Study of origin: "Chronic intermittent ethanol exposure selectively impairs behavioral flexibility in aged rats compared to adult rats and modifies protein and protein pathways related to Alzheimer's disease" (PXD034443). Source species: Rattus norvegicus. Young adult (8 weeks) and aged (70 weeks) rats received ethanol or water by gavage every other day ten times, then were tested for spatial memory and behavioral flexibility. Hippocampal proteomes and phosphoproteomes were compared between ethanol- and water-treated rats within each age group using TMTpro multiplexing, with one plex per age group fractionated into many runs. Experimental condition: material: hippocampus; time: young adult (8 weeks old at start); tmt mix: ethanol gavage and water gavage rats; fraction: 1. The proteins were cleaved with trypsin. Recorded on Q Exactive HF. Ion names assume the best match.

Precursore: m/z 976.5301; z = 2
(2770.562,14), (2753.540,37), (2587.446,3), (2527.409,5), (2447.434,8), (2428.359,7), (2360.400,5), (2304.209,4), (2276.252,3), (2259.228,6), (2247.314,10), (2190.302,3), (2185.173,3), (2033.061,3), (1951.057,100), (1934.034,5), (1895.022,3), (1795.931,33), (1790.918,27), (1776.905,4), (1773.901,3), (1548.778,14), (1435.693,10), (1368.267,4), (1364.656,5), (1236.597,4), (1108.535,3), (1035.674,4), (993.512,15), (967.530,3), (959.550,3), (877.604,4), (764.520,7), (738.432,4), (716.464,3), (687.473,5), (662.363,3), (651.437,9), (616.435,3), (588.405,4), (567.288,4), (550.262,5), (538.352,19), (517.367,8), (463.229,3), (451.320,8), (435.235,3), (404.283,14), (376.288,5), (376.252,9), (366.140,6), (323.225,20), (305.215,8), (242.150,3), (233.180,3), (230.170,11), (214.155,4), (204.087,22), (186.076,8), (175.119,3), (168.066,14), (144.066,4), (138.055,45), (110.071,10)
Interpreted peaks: y1+ at 175.119, y9+ at 993.512, y10+ at 1108.535, y11+ at 1236.597, y12+ at 1364.656, y13+ at 1435.693, y14+ at 1548.778, b1+ at 404.283, b2+ at 517.367, b3+ at 588.405, b4+ at 716.464, b6+ at 959.550, a1+ at 376.288, prec-H2O++ at 967.530, intact tag at 305.215
Peptide call: (tmtpro)-VLAQQDSAAAQQYVR
Match confidence: 99%
Molecular formula: C78[13C]7H139N23[15N]2O27
Order not fixed by the main ion series: S7-V14